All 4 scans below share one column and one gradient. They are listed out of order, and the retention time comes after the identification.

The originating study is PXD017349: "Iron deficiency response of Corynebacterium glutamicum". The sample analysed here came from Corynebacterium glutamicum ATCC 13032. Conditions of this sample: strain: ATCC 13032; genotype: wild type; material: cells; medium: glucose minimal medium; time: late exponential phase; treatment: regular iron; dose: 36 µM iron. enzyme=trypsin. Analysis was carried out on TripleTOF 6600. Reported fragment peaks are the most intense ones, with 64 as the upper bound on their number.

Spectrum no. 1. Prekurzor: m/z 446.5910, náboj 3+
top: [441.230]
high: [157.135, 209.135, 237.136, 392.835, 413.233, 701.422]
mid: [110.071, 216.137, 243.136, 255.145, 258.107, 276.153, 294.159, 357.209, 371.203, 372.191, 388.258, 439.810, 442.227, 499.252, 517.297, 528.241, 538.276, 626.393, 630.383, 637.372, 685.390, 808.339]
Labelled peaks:
388.258,y4
517.297,y5 +E
630.383,y6 +L
701.422,y7 +A
237.136,b2 +HV
294.159,b3 +G
441.230,b4 +F
538.276,b5 +P
413.233,a4
243.136,LE internal
110.071,immonium H
Peptide: HVGFPVALEGALK
Assignment confidence: 0.99
RT (min): 69.2

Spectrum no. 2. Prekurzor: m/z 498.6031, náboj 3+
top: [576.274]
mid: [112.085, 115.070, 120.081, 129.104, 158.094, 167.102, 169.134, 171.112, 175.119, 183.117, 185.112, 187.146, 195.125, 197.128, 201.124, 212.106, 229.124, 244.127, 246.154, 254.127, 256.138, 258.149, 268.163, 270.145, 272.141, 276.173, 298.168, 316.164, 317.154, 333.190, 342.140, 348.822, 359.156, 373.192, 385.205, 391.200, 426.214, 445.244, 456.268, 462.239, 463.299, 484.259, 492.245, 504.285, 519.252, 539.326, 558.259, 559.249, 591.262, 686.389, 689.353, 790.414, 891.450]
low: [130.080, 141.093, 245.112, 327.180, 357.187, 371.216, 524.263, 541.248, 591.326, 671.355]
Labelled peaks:
175.119,y1 +R
246.154,y2 +A
333.190,y3 +S
462.239,y4 +E
519.252,y5 +G
576.274,y6 +G
689.353,y7 +I
790.414,y8 +T
891.450,y9 +T
276.173,b2 +FK
391.200,b3 +D
504.285,b4 +I
158.094,y1-17
115.070,y2-17^2
316.164,y3-17
558.259,y6-18
559.249,y6-17
671.355,y7-18
373.192,b3-18
244.127,b4-17^2
686.389,b6-18
171.112,IG internal
201.124,VT internal
120.081,immonium F
Peptide: FKDIVTTIGGESAR
Assignment confidence: 0.99
RT (min): 48.6

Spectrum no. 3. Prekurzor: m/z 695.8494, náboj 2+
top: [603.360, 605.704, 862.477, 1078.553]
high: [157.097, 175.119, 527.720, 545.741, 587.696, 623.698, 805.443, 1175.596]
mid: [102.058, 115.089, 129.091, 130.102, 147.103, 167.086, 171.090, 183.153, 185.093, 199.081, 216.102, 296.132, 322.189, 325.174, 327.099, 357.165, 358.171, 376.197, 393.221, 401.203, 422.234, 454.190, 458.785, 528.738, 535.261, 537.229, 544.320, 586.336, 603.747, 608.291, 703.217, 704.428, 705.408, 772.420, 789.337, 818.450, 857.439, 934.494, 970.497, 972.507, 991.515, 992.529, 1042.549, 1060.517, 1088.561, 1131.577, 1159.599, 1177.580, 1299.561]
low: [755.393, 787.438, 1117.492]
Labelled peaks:
175.119,y1 +R
322.189,y2 +F
393.221,y3 +A
603.360,y5 +PL
805.443,y7 +TT
862.477,y8 +G
991.515,y9 +E
1078.553,y10 +S
1175.596,y11 +P
216.102,b2 +TN
376.197,y3-17
586.336,y5-17
787.438,y7-18
Peptide: TNPSEGTTPLAFR
Assignment confidence: 0.99
RT (min): 45.1

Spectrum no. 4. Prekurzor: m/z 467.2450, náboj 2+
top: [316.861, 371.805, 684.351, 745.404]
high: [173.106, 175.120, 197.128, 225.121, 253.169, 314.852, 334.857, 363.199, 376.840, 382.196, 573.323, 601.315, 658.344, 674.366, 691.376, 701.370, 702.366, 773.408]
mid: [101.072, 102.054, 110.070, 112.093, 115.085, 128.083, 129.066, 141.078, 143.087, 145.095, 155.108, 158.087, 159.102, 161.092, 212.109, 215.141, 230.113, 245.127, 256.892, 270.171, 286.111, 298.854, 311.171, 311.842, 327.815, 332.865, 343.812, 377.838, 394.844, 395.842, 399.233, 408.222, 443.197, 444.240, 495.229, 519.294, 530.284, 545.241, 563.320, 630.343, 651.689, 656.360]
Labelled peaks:
161.092,y2 +AA
399.233,b3 +IRE
530.284,b4 +M
601.315,b5 +A
702.366,b6 +T
773.408,b7 +A
253.169,b2-17
684.351,b6-18
573.323,a5
674.366,a6
745.404,a7
102.054,immonium E
Peptide: IREMATAAA
Assignment confidence: 0.98
RT (min): 18.4